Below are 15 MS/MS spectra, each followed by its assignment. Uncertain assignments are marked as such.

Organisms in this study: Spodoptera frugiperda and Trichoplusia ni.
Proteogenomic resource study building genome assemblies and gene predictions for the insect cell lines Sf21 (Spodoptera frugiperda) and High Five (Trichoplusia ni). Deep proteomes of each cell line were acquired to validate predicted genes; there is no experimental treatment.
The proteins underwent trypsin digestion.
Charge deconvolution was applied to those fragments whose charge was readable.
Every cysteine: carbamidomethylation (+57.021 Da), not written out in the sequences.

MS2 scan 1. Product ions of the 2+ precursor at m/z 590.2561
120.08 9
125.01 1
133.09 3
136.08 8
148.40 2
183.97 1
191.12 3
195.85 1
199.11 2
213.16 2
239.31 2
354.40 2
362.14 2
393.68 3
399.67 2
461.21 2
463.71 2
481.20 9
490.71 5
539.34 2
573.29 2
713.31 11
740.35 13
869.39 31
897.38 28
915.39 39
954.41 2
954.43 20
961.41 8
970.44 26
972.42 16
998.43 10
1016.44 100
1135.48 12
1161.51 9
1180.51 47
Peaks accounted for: no assignments
Best candidate: unidentified

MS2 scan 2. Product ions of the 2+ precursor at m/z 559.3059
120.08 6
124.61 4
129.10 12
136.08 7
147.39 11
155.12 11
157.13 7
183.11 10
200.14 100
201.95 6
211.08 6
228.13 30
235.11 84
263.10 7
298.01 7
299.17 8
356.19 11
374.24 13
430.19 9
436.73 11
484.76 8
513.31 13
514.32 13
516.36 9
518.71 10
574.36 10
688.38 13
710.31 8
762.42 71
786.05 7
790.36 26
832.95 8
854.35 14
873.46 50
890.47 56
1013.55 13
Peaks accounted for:
y3+ 374.24
y5+ 574.36
y7+ 762.42
y8+ 890.47
b2+ 228.13
b3+ 356.19
y1-H2O+ 129.10
y6-NH3+ 688.38
y8-NH3+ 873.46
y8-H2O++ 436.73
a2+ 200.14
internal LQG 299.17
Best candidate: NLQGMSIVQK (likely)

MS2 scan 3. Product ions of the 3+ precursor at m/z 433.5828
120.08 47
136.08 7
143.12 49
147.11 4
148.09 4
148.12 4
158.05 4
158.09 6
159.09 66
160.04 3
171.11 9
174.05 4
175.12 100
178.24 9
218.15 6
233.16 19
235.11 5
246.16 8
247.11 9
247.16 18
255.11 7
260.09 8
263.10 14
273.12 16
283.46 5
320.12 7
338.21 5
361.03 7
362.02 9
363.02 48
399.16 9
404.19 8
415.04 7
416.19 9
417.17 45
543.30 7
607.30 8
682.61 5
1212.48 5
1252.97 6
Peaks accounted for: no assignments
Best candidate: no reliable match

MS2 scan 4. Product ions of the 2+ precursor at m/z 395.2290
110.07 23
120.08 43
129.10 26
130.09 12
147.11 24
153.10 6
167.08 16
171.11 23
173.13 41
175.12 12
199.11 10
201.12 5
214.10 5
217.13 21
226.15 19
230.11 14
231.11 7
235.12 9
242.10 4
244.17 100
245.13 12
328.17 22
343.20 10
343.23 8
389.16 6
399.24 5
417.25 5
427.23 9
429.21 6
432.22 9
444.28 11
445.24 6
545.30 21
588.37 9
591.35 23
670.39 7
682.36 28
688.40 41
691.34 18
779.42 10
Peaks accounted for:
y1+ 147.11
y2+ 244.17
y3+ 343.23
y4+ 444.28
y5+ 591.35
y6+ 688.40
b2+ 199.11
y1-H2O+ 129.10
y1-NH3+ 130.09
y2-H2O+ 226.15
y6-H2O+ 670.39
b3-H2O+ 328.17
b4-H2O+ 429.21
a2+ 171.11
internal TV-CO 173.13
internal TV 201.12
internal PF-CO 217.13
internal PF 245.13
imm. F 120.08
Best candidate: TPFTVPK (confident)
Chemical formula: C38H60N8O10 | Theoretical neutral mass: 788.4432 Da | Precursor mass error: +0.3 ppm | Bond coverage: 6 of 6

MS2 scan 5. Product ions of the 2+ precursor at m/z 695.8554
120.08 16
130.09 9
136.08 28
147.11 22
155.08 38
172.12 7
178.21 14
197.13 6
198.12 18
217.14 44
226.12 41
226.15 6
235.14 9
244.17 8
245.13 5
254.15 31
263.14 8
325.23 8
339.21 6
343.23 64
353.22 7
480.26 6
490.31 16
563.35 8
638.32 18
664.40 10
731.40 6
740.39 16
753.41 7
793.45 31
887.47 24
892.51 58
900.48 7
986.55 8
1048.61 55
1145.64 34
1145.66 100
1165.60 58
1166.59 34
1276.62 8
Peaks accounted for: no assignments
Best candidate: not identified

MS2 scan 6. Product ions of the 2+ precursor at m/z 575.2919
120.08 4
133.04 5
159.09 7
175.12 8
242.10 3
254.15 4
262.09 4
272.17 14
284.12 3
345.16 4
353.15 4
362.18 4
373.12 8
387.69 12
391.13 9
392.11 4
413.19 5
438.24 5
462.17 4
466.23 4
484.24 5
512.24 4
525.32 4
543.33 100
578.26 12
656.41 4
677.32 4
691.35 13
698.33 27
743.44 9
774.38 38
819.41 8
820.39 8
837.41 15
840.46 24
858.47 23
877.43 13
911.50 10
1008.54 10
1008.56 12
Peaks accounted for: no assignments
Best candidate: no peptide assigned

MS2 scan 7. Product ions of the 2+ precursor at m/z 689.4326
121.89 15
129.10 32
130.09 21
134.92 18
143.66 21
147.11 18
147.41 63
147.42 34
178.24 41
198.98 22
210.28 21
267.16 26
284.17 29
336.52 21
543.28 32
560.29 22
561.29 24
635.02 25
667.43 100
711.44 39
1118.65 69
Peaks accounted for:
y1+ 147.11
y7+ 711.44
b6+ 667.43
b11+ 1118.65
y1-H2O+ 129.10
y1-NH3+ 130.09
Best candidate: RLLVGQPPGTVIK (probable)
Chemical formula: C63H112N18O16 | Theoretical neutral mass: 1376.8504 Da | Precursor mass error: +0.2 ppm | Bond coverage: 3 of 12

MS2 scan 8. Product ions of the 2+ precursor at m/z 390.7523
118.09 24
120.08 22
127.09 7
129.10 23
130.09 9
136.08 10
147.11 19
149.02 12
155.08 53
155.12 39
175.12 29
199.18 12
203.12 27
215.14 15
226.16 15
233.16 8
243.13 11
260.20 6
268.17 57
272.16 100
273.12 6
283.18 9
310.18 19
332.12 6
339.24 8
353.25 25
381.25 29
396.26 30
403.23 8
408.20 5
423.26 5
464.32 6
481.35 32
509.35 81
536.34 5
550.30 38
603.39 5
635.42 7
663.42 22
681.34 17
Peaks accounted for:
y1+ 118.09
y3+ 272.16
b2+ 226.16
b3+ 283.18
b4+ 396.26
b5+ 509.35
b7+ 663.42
a5+ 481.35
a7+ 635.42
internal PGL 268.17
internal PGLI 381.25
Best candidate: KPGLIPGV (possible)

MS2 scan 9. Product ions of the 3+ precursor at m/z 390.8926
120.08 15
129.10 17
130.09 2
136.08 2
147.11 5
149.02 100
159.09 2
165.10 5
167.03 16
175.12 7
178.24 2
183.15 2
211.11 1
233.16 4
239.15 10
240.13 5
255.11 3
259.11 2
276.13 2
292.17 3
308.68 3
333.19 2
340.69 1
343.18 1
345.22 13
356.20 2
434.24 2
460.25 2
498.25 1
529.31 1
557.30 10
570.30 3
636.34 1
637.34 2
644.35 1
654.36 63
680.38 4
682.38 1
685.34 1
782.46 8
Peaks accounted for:
y1+ 175.12
y3+ 345.22
y4+ 460.25
y5+ 557.30
y6+ 654.36
y7+ 782.46
y6-H2O+ 636.34
y6-NH3+ 637.34
a2+ 233.16
imm. F 120.08
Best candidate: IFQKPPDGIR (confident)
Chemical formula: C54H87N15O14 | Theoretical neutral mass: 1169.6557 Da | Precursor mass error: +0.2 ppm | Bond coverage: 6 of 9 | Organism: Trichoplusia ni

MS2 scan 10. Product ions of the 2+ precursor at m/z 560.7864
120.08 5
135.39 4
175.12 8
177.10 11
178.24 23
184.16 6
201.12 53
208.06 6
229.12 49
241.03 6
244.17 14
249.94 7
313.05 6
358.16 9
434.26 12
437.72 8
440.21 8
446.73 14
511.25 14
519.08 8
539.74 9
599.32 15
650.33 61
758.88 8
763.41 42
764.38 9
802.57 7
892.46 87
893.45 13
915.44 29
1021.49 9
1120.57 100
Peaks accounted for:
y3+ 434.26
y5+ 650.33
y6+ 763.41
y7+ 892.46
y7++ 446.73
y8+ 1021.49
y8++ 511.25
b2+ 229.12
b3+ 358.16
y7-H2O++ 437.72
a2+ 201.12
prec+ 1120.57
Best candidate: VEELSEMRK (probable)
Chemical formula: C46H81N13O17S | Theoretical neutral mass: 1119.5594 Da | Precursor mass error: -1.0 ppm | Bond coverage: 5 of 8 | Organism: Trichoplusia ni

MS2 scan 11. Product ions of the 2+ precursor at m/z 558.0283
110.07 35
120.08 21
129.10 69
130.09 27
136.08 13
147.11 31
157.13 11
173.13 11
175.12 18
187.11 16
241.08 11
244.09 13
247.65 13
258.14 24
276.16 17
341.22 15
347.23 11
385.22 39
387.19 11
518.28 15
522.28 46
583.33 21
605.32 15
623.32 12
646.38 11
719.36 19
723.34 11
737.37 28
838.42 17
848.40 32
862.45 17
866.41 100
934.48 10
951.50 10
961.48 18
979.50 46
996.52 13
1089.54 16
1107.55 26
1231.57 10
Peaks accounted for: no assignments
Best candidate: no confident match

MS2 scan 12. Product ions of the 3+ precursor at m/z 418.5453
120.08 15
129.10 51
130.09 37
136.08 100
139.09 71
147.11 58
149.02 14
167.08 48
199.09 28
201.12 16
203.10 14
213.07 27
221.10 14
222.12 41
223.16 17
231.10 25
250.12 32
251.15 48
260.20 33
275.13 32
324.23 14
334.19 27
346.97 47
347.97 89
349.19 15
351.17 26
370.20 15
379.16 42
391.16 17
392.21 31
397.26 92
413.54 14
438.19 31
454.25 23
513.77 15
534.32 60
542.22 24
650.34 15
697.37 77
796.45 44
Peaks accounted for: no assignments
Best candidate: unknown

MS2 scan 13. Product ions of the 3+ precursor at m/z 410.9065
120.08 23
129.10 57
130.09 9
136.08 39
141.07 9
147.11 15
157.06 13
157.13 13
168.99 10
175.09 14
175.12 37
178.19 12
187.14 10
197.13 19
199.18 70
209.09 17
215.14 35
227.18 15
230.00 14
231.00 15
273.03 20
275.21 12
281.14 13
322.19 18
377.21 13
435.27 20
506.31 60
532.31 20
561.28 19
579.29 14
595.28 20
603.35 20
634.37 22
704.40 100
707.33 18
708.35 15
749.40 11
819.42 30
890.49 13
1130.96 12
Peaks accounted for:
y1+ 147.11
y2+ 275.21
y5+ 532.31
y6+ 603.35
y7+ 704.40
y9+ 890.49
b2+ 227.18
y1-H2O+ 129.10
y1-NH3+ 130.09
a2+ 199.18
Best candidate: LLNSVTADAAKK (confident)
Chemical formula: C53H95N15O18 | Theoretical neutral mass: 1229.6980 Da | Precursor mass error: -0.2 ppm | Bond coverage: 7 of 11 | Organism: Trichoplusia ni

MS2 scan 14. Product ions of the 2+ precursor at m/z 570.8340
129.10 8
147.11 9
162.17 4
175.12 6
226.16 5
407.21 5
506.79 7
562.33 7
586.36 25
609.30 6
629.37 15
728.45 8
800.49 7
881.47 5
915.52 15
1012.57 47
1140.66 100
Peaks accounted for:
y1+ 147.11
y6+ 586.36
y8+ 800.49
y9+ 915.52
y10+ 1012.57
y10++ 506.79
b2+ 226.16
b9+ 881.47
y1-H2O+ 129.10
prec-NH3++ 562.33
prec+ 1140.66
Best candidate: KPDTLPASALK (probable)
Chemical formula: C51H89N13O16 | Theoretical neutral mass: 1139.6550 Da | Precursor mass error: -1.4 ppm | Bond coverage: 6 of 10 | Organism: Trichoplusia ni

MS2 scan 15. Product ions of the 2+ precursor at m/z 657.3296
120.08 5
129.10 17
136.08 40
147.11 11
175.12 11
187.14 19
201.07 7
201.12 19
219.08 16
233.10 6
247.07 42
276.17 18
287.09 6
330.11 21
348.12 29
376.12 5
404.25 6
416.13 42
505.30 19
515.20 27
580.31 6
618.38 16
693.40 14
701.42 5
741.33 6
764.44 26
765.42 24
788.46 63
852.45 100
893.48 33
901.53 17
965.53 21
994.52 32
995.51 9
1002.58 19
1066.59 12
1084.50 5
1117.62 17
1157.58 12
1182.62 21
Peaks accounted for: no assignments
Best candidate: no reliable match